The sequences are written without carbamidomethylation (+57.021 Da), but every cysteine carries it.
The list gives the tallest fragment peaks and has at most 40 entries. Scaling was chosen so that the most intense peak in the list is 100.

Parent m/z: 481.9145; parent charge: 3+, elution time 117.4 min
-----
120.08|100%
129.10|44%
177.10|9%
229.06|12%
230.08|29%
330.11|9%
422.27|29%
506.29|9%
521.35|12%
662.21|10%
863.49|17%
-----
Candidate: NDGFFDNLVFKK
How sure: 90%
Runners-up: n/a
Chemical formula: C68H98N16O19; Monoisotopic mass: 1442.7194 Da; Cleavages seen: 4 of 11; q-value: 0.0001; Protein's organism: Caenorhabditis elegans; Neutral mass: 1442.722 Da; Stretches of unproven order: N1-D2, G3-F5, D6-L8, F10-K12
Fragment annotation:
immonium F	120.08
y1-H2O	129.10
b2	230.08
y3	422.27
y4	521.35
y7	863.49

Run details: Species sampled: Caenorhabditis elegans. Peptides were generated by digestion with trypsin. Acquisition: HCD on Q Exactive HF.